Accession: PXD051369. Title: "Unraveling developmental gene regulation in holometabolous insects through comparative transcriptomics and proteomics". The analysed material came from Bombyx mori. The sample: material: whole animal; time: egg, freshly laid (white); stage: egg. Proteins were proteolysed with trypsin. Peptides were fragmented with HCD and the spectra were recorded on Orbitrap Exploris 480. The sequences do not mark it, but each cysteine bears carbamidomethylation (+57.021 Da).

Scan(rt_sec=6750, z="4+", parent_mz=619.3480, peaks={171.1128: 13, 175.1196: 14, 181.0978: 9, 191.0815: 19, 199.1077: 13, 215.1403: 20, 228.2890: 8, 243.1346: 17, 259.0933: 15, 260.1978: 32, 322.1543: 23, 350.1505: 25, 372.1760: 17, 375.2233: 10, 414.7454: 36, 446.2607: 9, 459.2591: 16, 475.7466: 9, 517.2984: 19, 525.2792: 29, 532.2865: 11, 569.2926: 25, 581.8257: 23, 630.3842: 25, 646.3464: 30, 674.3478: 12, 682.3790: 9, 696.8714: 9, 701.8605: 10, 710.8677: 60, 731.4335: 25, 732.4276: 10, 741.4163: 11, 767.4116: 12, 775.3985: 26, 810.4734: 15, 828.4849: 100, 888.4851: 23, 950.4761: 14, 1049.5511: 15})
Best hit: LTHKHDAFVLEEILPTLAADLK
Confidence in the match: 0.99
Other possibilities: none
Modified residues: none
Molecular formula: C114H184N28O33
Precursor error: +2.0 ppm
Matched intensity: 73%
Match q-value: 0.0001
Measured neutral mass: 2473.363 Da
Explained peaks: {"y8": 828.4849, "b12++": 710.8677, "y8++": 414.7454, "y2": 260.1978, "b11++": 646.3464, "b9++": 525.2792, "internal PTLAAD": 569.2926, "y7": 731.4335, "y6": 630.3842, "b10++": 581.8257, "b2": 215.1403, "y5": 517.2984, "internal LEE": 372.1760, "internal LE": 243.1346, "internal EE": 259.0933, "b9": 1049.5511, "y8-H2O": 810.4734, "b8": 950.4761, "internal PT-CO": 171.1128, "internal PT": 199.1077, "b13++": 767.4116, "y3": 375.2233, "b12-H2O++": 701.8605, "y4": 446.2607, "b8++": 475.7466, "internal PT-H2O": 181.0978}